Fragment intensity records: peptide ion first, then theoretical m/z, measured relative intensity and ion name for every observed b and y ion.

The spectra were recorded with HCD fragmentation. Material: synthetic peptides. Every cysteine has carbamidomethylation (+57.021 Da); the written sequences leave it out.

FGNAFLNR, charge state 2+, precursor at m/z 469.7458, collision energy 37
- 175.119 / 72 = y1
- 205.097 / 66 = b2
- 289.162 / 42 = y2
- 319.140 / 48 = b3
- 390.177 / 15 = b4
- 402.246 / 92 = y3
- 549.314 / 100 = y4
- 620.352 / 63 = y5
- 734.394 / 48 = y6
- 791.416 / 93 = y7

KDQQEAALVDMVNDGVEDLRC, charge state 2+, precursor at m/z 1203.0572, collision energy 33
- 179.048 / 9 = y1
- 244.129 / 15 = b2
- 335.150 / 9 = y2
- 372.188 / 12 = b3
- 448.234 / 100 = y3
- 500.246 / 6 = b4
- 563.261 / 13 = y4
- 629.289 / 9 = b5
- 692.303 / 4 = y5
- 700.326 / 9 = b6
- 771.363 / 16 = b7
- 791.372 / 2 = y6
- 848.393 / 73 = y7
- 884.447 / 10 = b8
- 963.420 / 7 = y8
- 983.516 / 3 = b9
- 1077.463 / 11 = y9
- 1098.543 / 4 = b10
- 1176.531 / 5 = y10

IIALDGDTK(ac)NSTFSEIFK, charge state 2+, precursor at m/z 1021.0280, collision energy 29
- 147.113 / 13 = y1
- 227.175 / 86 = b2
- 294.181 / 39 = y2
- 298.213 / 100 = b3
- 407.265 / 17 = y3
- 411.297 / 7 = b4
- 526.324 / 9 = b5
- 536.308 / 10 = y4
- 583.345 / 1 = b6
- 623.340 / 24 = y5
- 698.372 / 5 = b7
- 758.370 / 1 = y13(2+)
- 770.408 / 17 = y6
- 799.420 / 3 = b8
- 815.883 / 3 = y14(2+)
- 871.456 / 15 = y7
- 907.944 / 6 = y16(2+)
- 958.488 / 24 = y8
- 969.525 / 1 = b9
- 1072.531 / 39 = y9
- 1242.636 / 18 = y10
- 1343.684 / 19 = y11
- 1458.711 / 6 = y12
- 1515.733 / 23 = y13
- 1630.760 / 25 = y14
- 1743.844 / 4 = y15
- 1814.881 / 8 = y16

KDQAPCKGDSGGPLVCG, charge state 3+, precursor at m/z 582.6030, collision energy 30
- 236.070 / 100 = y2
- 244.129 / 5 = b2
- 335.138 / 9 = y3
- 372.188 / 3 = b3
- 443.225 / 26 = b4
- 540.278 / 1 = b5
- 601.267 / 30 = b12(2+)
- 649.793 / 10 = b13(2+)
- 700.308 / 4 = b6
- 706.335 / 78 = b14(2+)
- 755.870 / 61 = b15(2+)
- 828.403 / 2 = b7
- 1000.452 / 2 = b9
- 1201.527 / 2 = b12

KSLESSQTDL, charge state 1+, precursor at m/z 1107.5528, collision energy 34
- 132.102 / 3 = y1
- 216.134 / 12 = b2
- 247.129 / 7 = y2
- 329.218 / 23 = b3
- 348.177 / 14 = y3
- 458.261 / 61 = b4
- 476.235 / 13 = y4
- 545.293 / 50 = b5
- 563.267 / 5 = y5
- 632.325 / 49 = b6
- 650.299 / 6 = y6
- 760.384 / 67 = b7
- 779.342 / 5 = y7
- 861.431 / 42 = b8
- 892.426 / 8 = y8
- 976.458 / 100 = b9
- 979.458 / 5 = y9

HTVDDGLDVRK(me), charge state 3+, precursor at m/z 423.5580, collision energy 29
- 208.653 / 23 = y3(2+)
- 239.114 / 19 = b2
- 266.166 / 13 = y4(2+)
- 284.622 / 5 = b5(2+)
- 313.132 / 2 = b6(2+)
- 317.230 / 11 = y2
- 322.708 / 11 = y5(2+)
- 338.182 / 7 = b3
- 351.219 / 37 = y6(2+)
- 408.732 / 15 = y7(2+)
- 416.298 / 51 = y3
- 453.209 / 19 = b4
- 466.246 / 8 = y8(2+)
- 515.780 / 9 = y9(2+)
- 531.325 / 100 = y4
- 566.304 / 14 = y10(2+)
- 568.236 / 14 = b5
- 625.258 / 47 = b6
- 644.409 / 9 = y5
- 701.430 / 13 = y6
- 816.457 / 6 = y7
- 853.369 / 6 = b8
- 931.484 / 16 = y8

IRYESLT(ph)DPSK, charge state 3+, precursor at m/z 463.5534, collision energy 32
- 147.113 / 38 = y1
- 166.102 / 3 = y3(2+)
- 234.145 / 19 = y2
- 270.192 / 17 = b2
- 281.653 / 5 = b4(2+)
- 331.198 / 100 = y3
- 433.256 / 11 = b3
- 446.225 / 16 = y4
- 562.298 / 45 = b4
- 649.330 / 89 = b5
- 762.414 / 11 = b6

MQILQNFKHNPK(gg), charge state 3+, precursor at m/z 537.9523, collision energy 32
- 260.106 / 57 = b2
- 261.156 / 12 = y1
- 358.208 / 100 = y2
- 373.190 / 10 = b3
- 442.741 / 1 = y6(2+)
- 472.251 / 14 = y3
- 499.762 / 5 = y7(2+)
- 563.791 / 14 = y8(2+)
- 609.310 / 12 = y4
- 620.333 / 44 = y9(2+)
- 627.824 / 3 = b10(2+)
- 676.875 / 56 = y10(2+)
- 728.376 / 1 = b6
- 737.405 / 10 = y5
- 740.905 / 13 = y11(2+)
- 884.474 / 10 = y6
- 998.517 / 15 = y7
- 1126.575 / 7 = y8
- 1239.659 / 5 = y9

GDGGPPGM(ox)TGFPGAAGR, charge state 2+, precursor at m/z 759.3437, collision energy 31
- 173.056 / 2 = b2
- 175.119 / 5 = y1
- 230.077 / 3 = b3
- 232.140 / 9 = y2
- 287.099 / 7 = b4
- 303.178 / 9 = y3
- 374.215 / 3 = y4
- 384.151 / 7 = b5
- 431.236 / 5 = y5
- 481.204 / 3 = b6
- 528.289 / 70 = y6
- 538.226 / 2 = b7
- 567.772 / 10 = y12(2+)
- 616.298 / 100 = y13(2+)
- 644.809 / 6 = y14(2+)
- 675.357 / 7 = y7
- 685.261 / 2 = b8
- 732.379 / 23 = y8
- 833.426 / 26 = y9
- 980.462 / 6 = y10
- 990.399 / 3 = b11
- 1037.483 / 11 = y11
- 1134.536 / 36 = y12
- 1231.589 / 4 = y13

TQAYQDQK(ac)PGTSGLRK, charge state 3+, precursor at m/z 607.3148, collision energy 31
- 230.114 / 34 = b2
- 301.151 / 14 = b3
- 303.214 / 1 = y2
- 408.240 / 25 = y8(2+)
- 464.214 / 3 = b4
- 473.319 / 3 = y4
- 493.293 / 5 = y9(2+)
- 503.235 / 1 = b8(2+)
- 557.322 / 5 = y10(2+)
- 560.352 / 7 = y5
- 592.273 / 3 = b5
- 614.836 / 6 = y11(2+)
- 661.399 / 4 = y6
- 678.865 / 10 = y12(2+)
- 707.299 / 3 = b6
- 718.421 / 10 = y7
- 760.397 / 19 = y13(2+)
- 795.915 / 49 = y14(2+)
- 815.473 / 100 = y8
- 835.358 / 5 = b7
- 859.945 / 1 = y15(2+)
- 985.579 / 9 = y9
- 1005.464 / 1 = b8
- 1113.637 / 3 = y10
- 1228.664 / 6 = y11
- 1356.723 / 1 = y12

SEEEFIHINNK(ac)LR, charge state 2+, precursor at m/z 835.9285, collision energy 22
- 175.119 / 13 = y1
- 346.124 / 4 = b3
- 468.772 / 5 = y7(2+)
- 475.167 / 13 = b4
- 572.352 / 5 = y4
- 598.849 / 20 = y9(2+)
- 622.235 / 30 = b5
- 663.370 / 26 = y10(2+)
- 686.394 / 40 = y5
- 727.891 / 35 = y11(2+)
- 735.320 / 21 = b6
- 799.478 / 37 = y6
- 872.378 / 30 = b7
- 936.537 / 100 = y7
- 985.463 / 29 = b8
- 1049.621 / 24 = y8
- 1196.690 / 5 = y9
- 1496.738 / 7 = b12

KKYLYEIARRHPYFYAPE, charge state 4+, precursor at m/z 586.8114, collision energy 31
- 129.102 / 27 = b2(2+)
- 148.060 / 6 = y1
- 245.113 / 100 = y2
- 257.197 / 6 = b2
- 316.150 / 2 = y3
- 420.261 / 1 = b3
- 573.654 / 1 = b13(3+)
- 622.677 / 9 = b14(3+)
- 677.032 / 31 = b15(3+)
- 700.711 / 70 = b16(3+)
- 933.512 / 2 = b14(2+)
- 1015.044 / 5 = b15(2+)

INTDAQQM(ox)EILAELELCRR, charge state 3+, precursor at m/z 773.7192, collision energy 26
- 175.119 / 1 = y1
- 228.134 / 35 = b2
- 329.182 / 10 = b3
- 444.209 / 6 = b4
- 488.256 / 1 = y7(2+)
- 515.246 / 2 = b5
- 580.316 / 2 = y9(2+)
- 636.858 / 1 = y10(2+)
- 643.305 / 2 = b6
- 701.380 / 4 = y11(2+)
- 774.897 / 14 = y12(2+)
- 838.927 / 33 = y13(2+)
- 902.956 / 42 = y14(2+)
- 938.474 / 46 = y15(2+)
- 995.988 / 53 = y16(2+)
- 1046.512 / 100 = y17(2+)
- 1103.533 / 25 = y18(2+)

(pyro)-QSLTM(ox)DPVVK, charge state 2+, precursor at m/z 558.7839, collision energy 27
- 147.113 / 94 = y1
- 199.071 / 3 = b2
- 246.181 / 42 = y2
- 312.155 / 16 = b3
- 345.250 / 5 = y3
- 352.686 / 4 = y6(2+)
- 403.210 / 99 = y7(2+)
- 413.203 / 53 = b4
- 442.302 / 81 = y4
- 459.752 / 33 = y8(2+)
- 557.329 / 100 = y5
- 560.238 / 13 = b5
- 675.265 / 34 = b6
- 704.365 / 93 = y6
- 772.318 / 5 = b7
- 805.412 / 67 = y7
- 871.387 / 16 = b8
- 970.455 / 11 = b9